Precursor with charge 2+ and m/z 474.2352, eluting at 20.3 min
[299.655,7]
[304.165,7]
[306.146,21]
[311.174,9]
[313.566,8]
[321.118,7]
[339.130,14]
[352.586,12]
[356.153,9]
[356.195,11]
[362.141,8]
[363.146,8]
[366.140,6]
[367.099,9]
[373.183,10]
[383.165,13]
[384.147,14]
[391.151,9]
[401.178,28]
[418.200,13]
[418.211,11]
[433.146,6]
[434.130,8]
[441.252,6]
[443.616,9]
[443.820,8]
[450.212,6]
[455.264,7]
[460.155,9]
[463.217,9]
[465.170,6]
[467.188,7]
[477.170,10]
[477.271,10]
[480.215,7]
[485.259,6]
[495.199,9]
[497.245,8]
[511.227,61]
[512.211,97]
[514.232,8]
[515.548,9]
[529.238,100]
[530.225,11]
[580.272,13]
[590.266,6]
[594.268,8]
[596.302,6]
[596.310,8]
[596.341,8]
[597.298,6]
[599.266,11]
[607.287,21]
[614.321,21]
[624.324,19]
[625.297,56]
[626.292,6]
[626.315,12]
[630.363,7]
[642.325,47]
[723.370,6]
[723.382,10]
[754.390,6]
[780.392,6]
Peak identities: y3 (306.15), internal NQI (356.20), a4 (373.18), b4-H2O (383.17), b4-NH3 (384.15), b4 (401.18), internal NQIV (455.26), b5-H2O (511.23), b5-NH3 (512.21), b5 (529.24), a6 (614.32), b6-NH3 (625.30), b6 (642.33), b7-H2O (723.38), b8-H2O (780.39)
Proposed peptide: QGTNQIVGM, probability 0.90
Modifications: none; Matched intensity: 54%; From protein: Apolipoprotein B-100 (Apob, E9Q414); Residues: 1528-1536; Taxon: Mus musculus

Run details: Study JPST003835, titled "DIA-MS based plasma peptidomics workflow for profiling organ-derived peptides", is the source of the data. The material is from Mus musculus. Sample details: material: plasma; extract: endogenous peptide extract. Digestion enzyme: none used. The measurements were made on timsTOF HT.